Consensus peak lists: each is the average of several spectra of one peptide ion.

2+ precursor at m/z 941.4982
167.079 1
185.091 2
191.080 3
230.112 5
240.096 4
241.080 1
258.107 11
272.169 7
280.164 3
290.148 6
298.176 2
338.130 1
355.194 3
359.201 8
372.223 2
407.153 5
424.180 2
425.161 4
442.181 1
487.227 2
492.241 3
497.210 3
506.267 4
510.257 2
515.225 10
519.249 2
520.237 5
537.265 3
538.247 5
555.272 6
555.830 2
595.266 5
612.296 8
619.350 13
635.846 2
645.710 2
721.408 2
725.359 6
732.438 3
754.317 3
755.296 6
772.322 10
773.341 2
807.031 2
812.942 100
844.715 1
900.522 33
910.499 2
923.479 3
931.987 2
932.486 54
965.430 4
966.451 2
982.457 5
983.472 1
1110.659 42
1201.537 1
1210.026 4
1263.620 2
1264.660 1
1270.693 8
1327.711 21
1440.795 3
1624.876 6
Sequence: QEPSLGC(+57.02)PIPAILFSPR, very high
PTMs: carbamidomethylation on C7
Monoisotopic mass: 1880.9819 Da
Order taken from the database: Q1-E2, P3-S4, P8-I9, P10-A11, P16-R17
What each peak is: [(272.169, "y2+"), (359.201, "y3+"), (506.267, "y4+"), (619.350, "y5+"), (732.438, "y6+"), (900.522, "y8+"), (1110.659, "y10+"), (555.830, "y10++"), (1270.693, "y11+"), (635.846, "y11++"), (1327.711, "y12+"), (1440.795, "y13+"), (1624.876, "y15+"), (812.942, "y15++"), (258.107, "b2+"), (555.272, "b5+"), (612.296, "b6+"), (772.322, "b7+"), (982.457, "b9+"), (1263.620, "b12+"), (240.096, "b2-H2O+"), (241.080, "b2-NH3+"), (338.130, "b3-NH3+"), (424.180, "b4-H2O+"), (425.161, "b4-NH3+"), (537.265, "b5-H2O+"), (538.247, "b5-NH3+"), (595.266, "b6-NH3+"), (754.317, "b7-H2O+"), (755.296, "b7-NH3+"), (965.430, "b9-NH3+"), (230.112, "a2+"), (932.486, "prec-H2O++"), (167.079, "int PS-H2O"), (185.091, "int PS"), (280.164, "int PSL-H2O"), (298.176, "int PSL"), (355.194, "int PSLG"), (515.225, "int PSLGC(+57.02)"), (983.472, "b9+ 13C")]

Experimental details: Sample source (organism): Mus musculus. Fragmented by HCD.